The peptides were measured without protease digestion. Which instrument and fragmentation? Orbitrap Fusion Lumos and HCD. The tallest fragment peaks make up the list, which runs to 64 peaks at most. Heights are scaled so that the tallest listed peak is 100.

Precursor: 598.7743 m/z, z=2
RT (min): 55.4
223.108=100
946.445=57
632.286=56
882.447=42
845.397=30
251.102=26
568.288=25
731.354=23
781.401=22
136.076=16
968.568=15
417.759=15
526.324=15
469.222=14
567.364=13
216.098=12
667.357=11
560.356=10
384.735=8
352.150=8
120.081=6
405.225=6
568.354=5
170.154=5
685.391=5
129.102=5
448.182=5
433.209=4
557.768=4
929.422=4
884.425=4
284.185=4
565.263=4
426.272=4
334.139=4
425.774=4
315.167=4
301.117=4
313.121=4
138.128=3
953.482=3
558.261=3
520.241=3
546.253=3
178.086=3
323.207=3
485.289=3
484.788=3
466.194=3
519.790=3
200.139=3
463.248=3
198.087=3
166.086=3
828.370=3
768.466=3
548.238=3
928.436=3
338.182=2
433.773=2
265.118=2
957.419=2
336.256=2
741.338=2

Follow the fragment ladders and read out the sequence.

The precursor ion (m/z 598.7743, charge 2+) has a neutral mass of 1195.534 Da.

From the C-terminus, the y series, with water plus one proton (19.018) as its origin:
y1 166.086: +147.068 = F
y2 313.121: +147.035 = M(+15.99)
y3 469.222: +156.101 = R
y4 632.286: +163.064 = Y
y5 731.354: +99.068 = V
y6 845.397: +114.043 = N
y7 946.445: +101.048 = T
Going from the last y ion to the whole peptide (MH+): 250.10 = a gap consistent with C + F, or S + Y

For the b series, read from the N-terminus and start from a proton (1.007):
b2 251.102: +250.095 = a gap consistent with C + F, or S + Y
b3 352.150: +101.048 = T
b4 466.194: +114.044 = N
b5 565.263: +99.069 = V
b7 884.425: +319.162 = a gap consistent with R + Y
From: last b ion; to: whole peptide (MH+ - H2O); difference: 294.11 = a gap consistent with F + M(+15.99), or M + Y

So far the sequence reads [250.095]TNVYRM[Oxidation]F, with masses in place of the unread parts.

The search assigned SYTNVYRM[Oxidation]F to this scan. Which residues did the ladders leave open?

250.095 = SY (calculated 250.095)
Peptide mass: 1195.533 Da (calculated).

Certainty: 99%
Interpreted peaks: 166.086 [y1], 313.121 [y2], 469.222 [y3], 632.286 [y4], 731.354 [y5], 845.397 [y6], 946.445 [y7], 251.102 [b2], 352.150 [b3], 466.194 [b4], 565.263 [b5], 884.425 [b7], 405.225 [y3-64], 568.288 [y4-64], 667.357 [y5-64], 781.401 [y6-64], 828.370 [y6-17], 882.447 [y7-64], 928.436 [y7-18], 929.422 [y7-17], 546.253 [y8-18^2], 334.139 [b3-18], 448.182 [b4-18], 548.238 [b5-17], 223.108 [a2], 198.087 [TN-18 internal], 216.098 [TN internal], 265.118 [YT internal], 315.167 [TNV internal], 120.081 [imm. F], 136.076 [imm. Y]